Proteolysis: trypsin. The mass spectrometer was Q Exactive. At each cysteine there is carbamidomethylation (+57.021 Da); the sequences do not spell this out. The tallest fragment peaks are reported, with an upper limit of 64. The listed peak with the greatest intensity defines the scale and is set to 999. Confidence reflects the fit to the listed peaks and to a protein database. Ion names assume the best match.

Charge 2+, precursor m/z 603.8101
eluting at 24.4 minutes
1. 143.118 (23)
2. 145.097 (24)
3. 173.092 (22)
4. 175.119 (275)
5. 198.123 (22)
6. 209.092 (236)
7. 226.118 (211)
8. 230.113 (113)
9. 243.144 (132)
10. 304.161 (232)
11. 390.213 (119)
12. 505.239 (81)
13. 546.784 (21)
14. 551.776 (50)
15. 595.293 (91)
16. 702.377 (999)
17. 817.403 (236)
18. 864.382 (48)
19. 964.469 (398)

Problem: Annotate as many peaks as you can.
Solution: 175.12 -> y1 +R; 304.16 -> y2 +Q[+0.9840]; 702.38 -> y6; 817.40 -> y7 +D; 964.47 -> y8 +F; 546.78 -> y9(2+) +K; 243.14 -> b2 +NK; 390.21 -> b3 +F; 505.24 -> b4 +D; 226.12 -> b2-17; 595.29 -> p-17(2+)

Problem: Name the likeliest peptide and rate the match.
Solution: NKFDPSLTQ[+0.9840]R (0.98)

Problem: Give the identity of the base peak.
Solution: Ion: y6. m/z: 702.377. Corresponds to the last 6 residues (PSLTQR), charge 1+.

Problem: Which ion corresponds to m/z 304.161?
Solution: Ion: y2. m/z: 304.161. Corresponds to the last 2 residues (QR), charge 1+.

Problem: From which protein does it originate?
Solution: Alpha-2-antiplasmin (SERPINF2, P08697), residues 243 to 252.

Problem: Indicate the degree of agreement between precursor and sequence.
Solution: From the calculated m/z, 603.8093, an error of +1.3 ppm follows.